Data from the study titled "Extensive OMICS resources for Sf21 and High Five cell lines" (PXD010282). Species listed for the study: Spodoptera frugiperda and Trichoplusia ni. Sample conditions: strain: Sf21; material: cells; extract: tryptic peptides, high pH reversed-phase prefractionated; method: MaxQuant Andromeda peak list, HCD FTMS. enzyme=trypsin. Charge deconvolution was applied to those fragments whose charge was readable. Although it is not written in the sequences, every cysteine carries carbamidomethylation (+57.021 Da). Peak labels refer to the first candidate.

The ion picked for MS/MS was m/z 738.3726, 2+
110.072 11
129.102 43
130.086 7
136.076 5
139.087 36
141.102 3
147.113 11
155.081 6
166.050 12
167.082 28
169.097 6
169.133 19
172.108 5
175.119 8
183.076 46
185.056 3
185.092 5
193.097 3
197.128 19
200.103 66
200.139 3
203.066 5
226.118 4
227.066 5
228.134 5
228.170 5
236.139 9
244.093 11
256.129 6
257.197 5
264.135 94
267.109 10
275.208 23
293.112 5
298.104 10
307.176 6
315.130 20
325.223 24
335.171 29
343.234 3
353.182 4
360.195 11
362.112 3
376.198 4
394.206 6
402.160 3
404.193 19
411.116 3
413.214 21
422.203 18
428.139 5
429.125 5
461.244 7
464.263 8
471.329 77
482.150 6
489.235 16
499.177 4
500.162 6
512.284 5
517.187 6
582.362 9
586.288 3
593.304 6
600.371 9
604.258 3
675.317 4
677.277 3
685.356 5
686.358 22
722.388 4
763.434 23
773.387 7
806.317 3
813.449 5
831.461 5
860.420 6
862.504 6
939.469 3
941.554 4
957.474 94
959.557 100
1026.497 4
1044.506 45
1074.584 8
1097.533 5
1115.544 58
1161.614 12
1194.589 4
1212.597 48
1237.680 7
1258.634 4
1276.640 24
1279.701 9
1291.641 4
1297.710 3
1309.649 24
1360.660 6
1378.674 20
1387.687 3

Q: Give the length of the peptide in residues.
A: 13 residues long.

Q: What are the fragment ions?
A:
147.113,y1 +K
275.208,y2 +K
471.329,y4 +PV
600.371,y5 +E
763.434,y6 +Y
862.504,y7 +V
959.557,y8 +P
1074.584,y9 +D
1161.614,y10 +S
1276.640,y11 +D
200.103,b2 +AQ
315.130,b3 +D
402.160,b4 +S
517.187,b5 +D
129.102,y1-H2O
130.086,y1-NH3
257.197,y2-H2O
582.362,y5-H2O
941.554,y8-H2O
1258.634,y11-H2O
183.076,b2-NH3
298.104,b3-NH3
499.177,b5-H2O
500.162,b5-NH3
172.108,a2
325.223,int. PVK
360.195,int. PVY
489.235,int. PVYE
586.288,int. PVYEP
685.356,int. PVYEPV
136.076,imm(Y)

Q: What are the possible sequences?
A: AQDSDPVYEPVKK
Probability: 99%

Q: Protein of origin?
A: Dynamin-like GTPase OPA1, mitochondrial (LOC118276643, A0A9R0E016, Spodoptera frugiperda), residues 686 to 698; number of other genes with the same peptide: 1.

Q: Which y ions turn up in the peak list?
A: y1, y2, y4, y5, y6, y7, y8, y9, y10 and y11.